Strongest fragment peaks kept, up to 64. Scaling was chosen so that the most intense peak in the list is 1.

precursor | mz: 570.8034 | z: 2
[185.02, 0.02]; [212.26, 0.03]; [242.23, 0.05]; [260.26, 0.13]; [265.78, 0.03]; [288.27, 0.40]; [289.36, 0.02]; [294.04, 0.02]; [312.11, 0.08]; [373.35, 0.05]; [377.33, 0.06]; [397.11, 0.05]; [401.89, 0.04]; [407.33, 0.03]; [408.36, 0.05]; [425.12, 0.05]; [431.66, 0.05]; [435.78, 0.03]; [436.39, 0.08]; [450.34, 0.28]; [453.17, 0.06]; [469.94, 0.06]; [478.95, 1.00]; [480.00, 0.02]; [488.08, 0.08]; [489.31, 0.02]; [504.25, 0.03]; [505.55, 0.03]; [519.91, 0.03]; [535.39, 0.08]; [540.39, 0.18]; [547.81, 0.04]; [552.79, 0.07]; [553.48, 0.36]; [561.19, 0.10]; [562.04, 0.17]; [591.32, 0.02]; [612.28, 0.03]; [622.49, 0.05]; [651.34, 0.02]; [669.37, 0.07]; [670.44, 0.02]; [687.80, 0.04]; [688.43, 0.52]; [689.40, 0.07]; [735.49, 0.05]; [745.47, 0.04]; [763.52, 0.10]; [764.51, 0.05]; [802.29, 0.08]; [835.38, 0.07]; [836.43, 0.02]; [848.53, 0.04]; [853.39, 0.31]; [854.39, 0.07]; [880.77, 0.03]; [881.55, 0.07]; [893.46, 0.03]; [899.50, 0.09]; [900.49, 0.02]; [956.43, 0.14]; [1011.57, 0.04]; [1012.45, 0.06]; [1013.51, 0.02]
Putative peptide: ALGPNPSTDLR - 99%
Modifications: none
Matched intensity: 59%
Bonds covered: 7 of 10
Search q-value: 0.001
Measured neutral mass: 1139.592 Da
Order not shown by the fragments: A1-L2, T8-D9, L10-R11
Peak labels:
288.27: y2
504.25: y4
591.32: y5
688.43: y6
802.29: y7
899.50: y8
450.34: y8^2
956.43: y9
478.95: y9^2
185.02: b2
242.23: b3
453.17: b5
853.39: b9
881.55: y8-H2O
436.39: b5-NH3
835.38: b9-H2O
562.04: p-H2O^2
689.40: y6+i
854.39: b9+i
900.49: y8+i

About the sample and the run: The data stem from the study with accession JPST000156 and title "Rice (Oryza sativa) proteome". The sample under study is from Oryza sativa. Experimental condition: material: undifferentiated cultured cells; extract: tryptic digest. Peptides were generated by digestion with trypsin. What were the spectra measured on? LTQ Orbitrap. Fragment m/z values are accurate only to about 0.5.